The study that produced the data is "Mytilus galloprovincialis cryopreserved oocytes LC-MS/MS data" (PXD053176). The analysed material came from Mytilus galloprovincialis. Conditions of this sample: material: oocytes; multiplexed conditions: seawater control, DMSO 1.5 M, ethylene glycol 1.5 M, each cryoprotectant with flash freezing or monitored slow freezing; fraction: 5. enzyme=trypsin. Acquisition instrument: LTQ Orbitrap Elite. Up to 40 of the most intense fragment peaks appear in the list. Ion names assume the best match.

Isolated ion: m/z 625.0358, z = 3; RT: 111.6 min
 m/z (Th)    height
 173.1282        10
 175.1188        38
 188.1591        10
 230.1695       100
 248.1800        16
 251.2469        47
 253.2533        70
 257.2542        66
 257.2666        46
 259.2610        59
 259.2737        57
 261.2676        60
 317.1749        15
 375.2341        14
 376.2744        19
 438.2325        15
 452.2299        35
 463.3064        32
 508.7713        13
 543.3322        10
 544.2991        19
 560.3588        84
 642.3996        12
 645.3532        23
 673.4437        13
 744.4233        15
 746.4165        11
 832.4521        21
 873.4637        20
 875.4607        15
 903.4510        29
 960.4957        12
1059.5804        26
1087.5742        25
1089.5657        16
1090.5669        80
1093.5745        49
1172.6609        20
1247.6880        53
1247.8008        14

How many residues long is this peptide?
Its length is 12 residues.

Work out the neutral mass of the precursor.
A neutral mass of 1872.086 Da follows from (m/z − 1.00728) × 3.

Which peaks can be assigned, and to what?
whole tag = 230.1695 | y1 = 376.2744 | b5(2+) = 452.2299 | y2 = 463.3064 | b6(2+) = 508.7713 | y3-NH3 = 543.3322 | y3 = 560.3588 | y4 = 673.4437 | y11(2+) = 744.4233 | a5 = 875.4607 | b5 = 903.4510 | a7 = 1059.5804 | b7 = 1087.5742

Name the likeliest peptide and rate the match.
#1 [TMT6plex]-RVC[Carbamidomethyl]EEIAILPSK[TMT6plex] - confident
Probably co-isolated: [TMT6plex]-WQTVESLR, 2+, precursor 624.35. Ions: y1 = 175.1188 | y3 = 375.2341 | b3 = 645.3532 | y7 = 832.4521 | b5 = 873.4637 | b6 = 960.4957